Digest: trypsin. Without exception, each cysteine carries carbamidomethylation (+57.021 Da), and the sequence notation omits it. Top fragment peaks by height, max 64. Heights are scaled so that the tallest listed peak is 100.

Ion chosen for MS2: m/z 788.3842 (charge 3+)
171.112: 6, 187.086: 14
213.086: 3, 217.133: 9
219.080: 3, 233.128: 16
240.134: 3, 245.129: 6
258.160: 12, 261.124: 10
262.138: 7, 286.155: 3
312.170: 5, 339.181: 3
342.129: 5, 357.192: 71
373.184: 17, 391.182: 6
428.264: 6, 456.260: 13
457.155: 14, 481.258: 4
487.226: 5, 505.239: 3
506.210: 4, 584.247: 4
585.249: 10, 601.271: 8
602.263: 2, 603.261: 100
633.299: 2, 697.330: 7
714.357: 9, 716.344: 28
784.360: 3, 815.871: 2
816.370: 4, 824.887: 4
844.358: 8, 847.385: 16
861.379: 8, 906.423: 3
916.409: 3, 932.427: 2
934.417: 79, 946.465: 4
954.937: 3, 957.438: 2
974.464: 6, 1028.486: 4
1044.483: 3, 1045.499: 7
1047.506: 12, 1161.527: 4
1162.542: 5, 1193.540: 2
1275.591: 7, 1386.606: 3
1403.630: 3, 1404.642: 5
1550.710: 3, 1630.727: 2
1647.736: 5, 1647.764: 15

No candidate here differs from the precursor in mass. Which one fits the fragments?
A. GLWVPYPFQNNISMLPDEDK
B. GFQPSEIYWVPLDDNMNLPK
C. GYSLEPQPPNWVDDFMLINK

Option A: GLWVPYPFQNNISMLPDEDK.

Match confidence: 99%
Peak annotations: b2 171.112 | y3-H2O++ 187.086 | internal PD 213.086 | internal PF-CO 217.133 | internal SM 219.080 | internal PY-CO 233.128 | internal PF 245.129 | internal WV-CO 258.160 | internal PY 261.124 | y2 262.138 | internal WV 286.155 | b3-H2O 339.181 | internal PDE 342.129 | b3 357.192 | internal PFQ 373.184 | y3 391.182 | a4 428.264 | b4 456.260 | internal PDED 457.155 | internal PFQN 487.226 | y4 506.210 | y5-H2O 585.249 | internal PFQNN 601.271 | y5 603.261 | internal PYPFQ 633.299 | internal PFQNNI 714.357 | y6 716.344 | y14-NH3++ 815.871 | y7 847.385 | y8-H2O 916.409 | y8 934.417 | y9 1047.506 | y11 1275.591 | y12-NH3 1386.606 | y12 1403.630 | y12 isotope 1404.642 | y13 1550.710 | y14-NH3 1630.727 | y14 1647.764